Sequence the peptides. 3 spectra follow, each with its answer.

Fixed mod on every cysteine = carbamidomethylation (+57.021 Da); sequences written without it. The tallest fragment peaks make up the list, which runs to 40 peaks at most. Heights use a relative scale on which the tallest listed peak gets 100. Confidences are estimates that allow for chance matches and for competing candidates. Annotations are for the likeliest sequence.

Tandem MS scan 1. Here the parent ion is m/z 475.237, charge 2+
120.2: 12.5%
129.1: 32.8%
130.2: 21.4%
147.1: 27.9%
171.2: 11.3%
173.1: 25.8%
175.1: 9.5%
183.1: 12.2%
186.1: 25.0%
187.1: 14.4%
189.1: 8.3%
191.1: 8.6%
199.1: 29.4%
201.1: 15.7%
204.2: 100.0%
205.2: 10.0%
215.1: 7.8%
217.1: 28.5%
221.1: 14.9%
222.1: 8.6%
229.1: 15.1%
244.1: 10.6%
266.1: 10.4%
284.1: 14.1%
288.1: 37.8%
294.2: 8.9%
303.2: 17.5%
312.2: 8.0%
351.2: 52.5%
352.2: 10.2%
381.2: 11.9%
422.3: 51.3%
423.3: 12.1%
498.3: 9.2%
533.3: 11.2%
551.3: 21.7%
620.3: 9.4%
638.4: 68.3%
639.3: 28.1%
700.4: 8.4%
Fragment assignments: 204.2 (y2), 638.4 (y6), 351.2 (y3), 422.3 (y4), 129.1 (y1-H2O), 199.1 (b2), 639.3 (y6 13C), 147.1 (y1), 186.1 (y2-H2O), 551.3 (y5), 284.1 (a3), 120.2 (immonium F), 423.3 (y4 13C), 381.2 (b4-H2O), 171.2 (a2), 533.3 (y5-H2O), 352.2 (y3 13C), 620.3 (y6-H2O), 294.2 (b3-H2O), 312.2 (b3)
Candidate: (pyro)-QSISEAFGK [0.99]
Modified residues: cyclisation to pyroglutamate on the N-terminus
Matched intensity: 65%
Residues whose order the peaks leave open: Q1-S2

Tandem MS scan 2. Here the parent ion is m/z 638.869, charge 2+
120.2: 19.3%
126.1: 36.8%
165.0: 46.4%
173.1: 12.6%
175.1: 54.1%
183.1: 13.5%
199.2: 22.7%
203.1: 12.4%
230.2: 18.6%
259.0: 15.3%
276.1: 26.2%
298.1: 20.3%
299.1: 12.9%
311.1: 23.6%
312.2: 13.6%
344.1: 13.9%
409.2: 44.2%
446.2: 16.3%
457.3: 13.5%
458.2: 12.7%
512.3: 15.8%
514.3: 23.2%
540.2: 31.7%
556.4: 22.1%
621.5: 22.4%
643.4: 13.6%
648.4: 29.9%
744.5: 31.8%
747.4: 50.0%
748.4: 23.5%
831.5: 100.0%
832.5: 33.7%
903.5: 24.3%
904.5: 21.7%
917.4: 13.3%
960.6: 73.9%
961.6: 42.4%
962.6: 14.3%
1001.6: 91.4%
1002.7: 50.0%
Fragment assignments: 831.5 (y7), 1001.6 (y8), 175.1 (y1), 1002.7 (y8 13C), 832.5 (y7 13C), 744.5 (y6), 276.1 (b2), 514.3 (y4), 556.4 (y9-H2O^2), 446.2 (b3), 259.0 (b2-NH3), 643.4 (y5)
Candidate: FQK(ac)STELLIR [0.99]
Modified residues: acetylation on K3
Matched intensity: 41%
Residues whose order the peaks leave open: F1-Q2

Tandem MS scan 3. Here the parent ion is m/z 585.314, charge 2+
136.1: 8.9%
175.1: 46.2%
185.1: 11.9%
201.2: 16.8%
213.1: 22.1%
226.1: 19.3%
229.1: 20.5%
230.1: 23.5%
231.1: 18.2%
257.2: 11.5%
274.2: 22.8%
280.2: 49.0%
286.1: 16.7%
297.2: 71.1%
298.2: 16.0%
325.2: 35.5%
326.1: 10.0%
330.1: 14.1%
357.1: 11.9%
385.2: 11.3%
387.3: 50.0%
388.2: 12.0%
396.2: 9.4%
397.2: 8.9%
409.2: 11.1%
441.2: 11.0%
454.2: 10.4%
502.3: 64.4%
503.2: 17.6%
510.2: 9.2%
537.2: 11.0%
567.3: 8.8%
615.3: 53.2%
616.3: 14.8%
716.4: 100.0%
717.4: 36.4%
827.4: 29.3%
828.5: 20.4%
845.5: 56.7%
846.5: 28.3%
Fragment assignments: 716.4 (y6), 297.2 (a3), 502.3 (y4), 845.5 (y7), 615.3 (y5), 387.3 (y3), 175.1 (y1), 717.4 (y6 13C), 325.2 (b3), 827.4 (y7-H2O), 846.5 (y7 13C), 274.2 (y2), 226.1 (b2), 503.2 (y4 13C), 616.3 (y5 13C), 388.2 (y3 13C), 257.2 (y2-NH3), 537.2 (b5-H2O), 454.2 (b4)
Candidate: (-nh3)-QNVETLDIVR [0.99]
Modified residues: ammonia loss on the N-terminus
Matched intensity: 68%
Residues whose order the peaks leave open: Q1-N2

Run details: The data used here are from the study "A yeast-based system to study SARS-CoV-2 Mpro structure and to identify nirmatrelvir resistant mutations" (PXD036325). The study's record names Saccharomyces cerevisiae and Caenorhabditis elegans. Measured on Orbitrap Fusion Lumos. The fragment scans are low resolution (about ±0.5 m/z).